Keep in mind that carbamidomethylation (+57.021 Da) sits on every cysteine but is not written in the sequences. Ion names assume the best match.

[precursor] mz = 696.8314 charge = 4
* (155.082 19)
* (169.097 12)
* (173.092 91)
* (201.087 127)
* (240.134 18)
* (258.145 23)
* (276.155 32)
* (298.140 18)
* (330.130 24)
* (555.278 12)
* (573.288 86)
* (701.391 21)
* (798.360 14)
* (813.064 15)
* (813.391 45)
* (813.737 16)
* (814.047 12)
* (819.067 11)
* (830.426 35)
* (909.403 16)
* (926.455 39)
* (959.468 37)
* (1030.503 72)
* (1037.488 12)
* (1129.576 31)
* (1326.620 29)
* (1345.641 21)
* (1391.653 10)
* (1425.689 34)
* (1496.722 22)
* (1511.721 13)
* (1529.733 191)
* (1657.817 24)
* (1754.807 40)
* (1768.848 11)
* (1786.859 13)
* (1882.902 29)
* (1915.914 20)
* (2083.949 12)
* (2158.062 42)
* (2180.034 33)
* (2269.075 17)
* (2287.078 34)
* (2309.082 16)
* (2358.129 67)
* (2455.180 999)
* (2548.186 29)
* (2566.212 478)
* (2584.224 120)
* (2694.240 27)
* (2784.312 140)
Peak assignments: 276.16: y2 +EK, 573.29: y5 +PAE, 830.43: y7 +EK, 959.47: y8 +E, 1030.50: y9 +A, 1129.58: y10 +V, 1345.64: y12 +SE, 1529.73: y14 +PS, 1657.82: y15 +K, 1786.86: y16 +E, 1915.91: y17 +E, 2158.06: y19 +NK, 2287.08: y20 +E, 2358.13: y21 +A, 2455.18: y22 +P, 819.07: y22+++, 2584.22: y23 +E, 201.09: b2 +AE, 330.13: b3 +E, 1754.81: b16, 2309.08: b21, 258.15: y2-H2O, 555.28: y5-H2O, 813.39: y7-NH3, 1511.72: y14-H2O, 1768.85: y16-H2O, 2269.08: y20-H2O, 2566.21: y23-H2O, 173.09: a2, 2784.31: precursor, 169.10: int PA, 298.14: int EPA
Rank 1: AEEPAENKEEKPSSEVAEEKPAEEK (confidence 0.99)
Mods: none | Theoretical neutral mass: 2783.2985 Da | Cleavages seen: 17 of 24 | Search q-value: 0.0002 | Measured neutral mass: 2783.296 Da | Residues the ladder does not order: A1-E2, N7-K8, P12-S13, S14-E15, E19-K20, A22-E23, E24-K25

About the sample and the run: The sample comes from Carassius carassius. Conditions of this sample: material: brain; extract: phosphopeptides (TiO2 enrichment). The peptides result from digestion with trypsin. Measured on Q Exactive.